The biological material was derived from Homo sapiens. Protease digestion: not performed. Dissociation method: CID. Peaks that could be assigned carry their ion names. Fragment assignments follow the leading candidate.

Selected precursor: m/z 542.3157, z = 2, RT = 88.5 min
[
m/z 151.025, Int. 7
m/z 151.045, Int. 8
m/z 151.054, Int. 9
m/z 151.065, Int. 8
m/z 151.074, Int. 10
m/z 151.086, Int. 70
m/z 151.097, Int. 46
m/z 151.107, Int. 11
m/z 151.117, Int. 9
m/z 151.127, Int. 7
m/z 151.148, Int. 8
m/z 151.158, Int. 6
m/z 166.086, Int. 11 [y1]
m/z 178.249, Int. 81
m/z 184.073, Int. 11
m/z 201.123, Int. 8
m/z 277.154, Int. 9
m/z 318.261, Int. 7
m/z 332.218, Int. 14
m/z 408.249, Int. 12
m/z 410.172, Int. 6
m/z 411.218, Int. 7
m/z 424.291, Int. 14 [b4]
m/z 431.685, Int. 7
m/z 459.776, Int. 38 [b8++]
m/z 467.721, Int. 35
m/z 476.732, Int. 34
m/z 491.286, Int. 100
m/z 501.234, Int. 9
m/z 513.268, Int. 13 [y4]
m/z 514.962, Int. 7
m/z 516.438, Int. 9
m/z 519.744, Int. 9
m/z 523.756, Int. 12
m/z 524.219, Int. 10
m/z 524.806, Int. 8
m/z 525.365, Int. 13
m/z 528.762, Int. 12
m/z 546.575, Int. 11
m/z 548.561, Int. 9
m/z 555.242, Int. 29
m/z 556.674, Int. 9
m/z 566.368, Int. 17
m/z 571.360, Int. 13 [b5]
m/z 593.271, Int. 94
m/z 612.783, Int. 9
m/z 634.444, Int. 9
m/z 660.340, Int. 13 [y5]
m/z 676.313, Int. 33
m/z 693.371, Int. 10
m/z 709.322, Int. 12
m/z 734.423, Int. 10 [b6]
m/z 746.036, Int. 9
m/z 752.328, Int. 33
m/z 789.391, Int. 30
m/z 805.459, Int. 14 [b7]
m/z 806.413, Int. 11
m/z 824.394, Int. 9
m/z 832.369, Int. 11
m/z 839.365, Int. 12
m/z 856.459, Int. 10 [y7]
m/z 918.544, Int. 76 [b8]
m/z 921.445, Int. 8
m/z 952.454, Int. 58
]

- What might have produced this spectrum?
  - KVPVFYALF 99%
Further peaks fit a co-eluting peptide: PYFNAPVYL (2+, m/z 542.28): y4 491.29, b5 593.27, b7 789.39, b8 952.45